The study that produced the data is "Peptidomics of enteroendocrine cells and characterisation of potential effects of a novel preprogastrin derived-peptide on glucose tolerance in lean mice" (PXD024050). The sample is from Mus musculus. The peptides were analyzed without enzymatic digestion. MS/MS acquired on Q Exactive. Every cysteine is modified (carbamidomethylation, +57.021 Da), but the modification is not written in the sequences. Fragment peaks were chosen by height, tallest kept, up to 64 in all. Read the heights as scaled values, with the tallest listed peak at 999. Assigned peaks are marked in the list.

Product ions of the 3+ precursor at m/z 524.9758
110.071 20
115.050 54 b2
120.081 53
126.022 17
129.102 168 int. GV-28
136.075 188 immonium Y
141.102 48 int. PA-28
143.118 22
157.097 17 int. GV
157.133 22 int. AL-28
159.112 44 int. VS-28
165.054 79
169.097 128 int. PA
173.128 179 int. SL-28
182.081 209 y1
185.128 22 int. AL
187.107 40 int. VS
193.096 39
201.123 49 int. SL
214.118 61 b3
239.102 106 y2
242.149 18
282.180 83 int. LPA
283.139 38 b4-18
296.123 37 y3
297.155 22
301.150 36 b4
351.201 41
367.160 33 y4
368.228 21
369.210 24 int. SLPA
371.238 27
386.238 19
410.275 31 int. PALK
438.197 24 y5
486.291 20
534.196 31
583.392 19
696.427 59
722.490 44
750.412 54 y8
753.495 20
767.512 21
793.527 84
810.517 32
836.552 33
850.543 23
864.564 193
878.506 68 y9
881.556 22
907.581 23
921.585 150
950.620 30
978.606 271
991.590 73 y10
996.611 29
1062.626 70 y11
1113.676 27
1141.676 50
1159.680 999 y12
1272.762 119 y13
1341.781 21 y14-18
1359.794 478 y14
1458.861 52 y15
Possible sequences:
1. GGVSLPALKKALAAGGY, near certain
Molecular formula: C72H121N19O20
Calculated mass: 1571.9035 Da
Bond coverage: 13 of 16
Neutral mass: 1571.906 Da